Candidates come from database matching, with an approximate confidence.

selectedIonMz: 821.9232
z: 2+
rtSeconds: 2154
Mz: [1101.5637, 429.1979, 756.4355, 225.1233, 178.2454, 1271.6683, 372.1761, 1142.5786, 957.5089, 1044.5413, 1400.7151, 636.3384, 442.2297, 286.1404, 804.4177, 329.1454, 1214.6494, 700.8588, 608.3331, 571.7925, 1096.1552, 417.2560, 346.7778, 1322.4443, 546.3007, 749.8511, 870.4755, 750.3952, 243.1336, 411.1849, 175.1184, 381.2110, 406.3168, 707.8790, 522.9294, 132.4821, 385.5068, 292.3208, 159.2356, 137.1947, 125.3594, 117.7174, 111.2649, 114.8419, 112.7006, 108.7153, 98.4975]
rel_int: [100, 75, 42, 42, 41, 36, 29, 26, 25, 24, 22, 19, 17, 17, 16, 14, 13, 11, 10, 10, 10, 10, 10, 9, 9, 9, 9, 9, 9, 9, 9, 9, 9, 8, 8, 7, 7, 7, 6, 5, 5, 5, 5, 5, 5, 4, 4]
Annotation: 175.1184 is y1 +R, 417.2560 is y3 +NK, 546.3007 is y4 +E, 756.4355 is y6 +PI, 870.4755 is y7 +N, 957.5089 is y8 +S, 1044.5413 is y9 +S, 1101.5637 is y10 +G, 1214.6494 is y11 +L, 1271.6683 is y12 +G, 636.3384 is y12^2, 1400.7151 is y13 +E, 700.8588 is y13^2, 750.3952 is y14^2 +V, 243.1336 is b2 +(+42.01)-TV, 372.1761 is b3 +E, 429.1979 is b4 +G, 225.1233 is b2-H2O, 411.1849 is b4-H2O, 286.1404 is internal VEG
Best match: (+42.01)-TVEGLGSSNPIENKR - 0.90
Theoretical neutral mass: 1641.8322 Da | Share of listed intensity explained: 66% | Backbone bonds with an ion: 12 of 14 | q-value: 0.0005 | Neutral mass: 1641.832 Da | Order taken from the database: P10-I11, N13-K14

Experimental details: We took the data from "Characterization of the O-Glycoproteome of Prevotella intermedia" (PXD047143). Sample organism: Prevotella intermedia ATCC 25611 = DSM 20706. The sample: strain: ATCC 25611. Proteolytic enzyme: trypsin. Analysis was carried out on Orbitrap Fusion Lumos.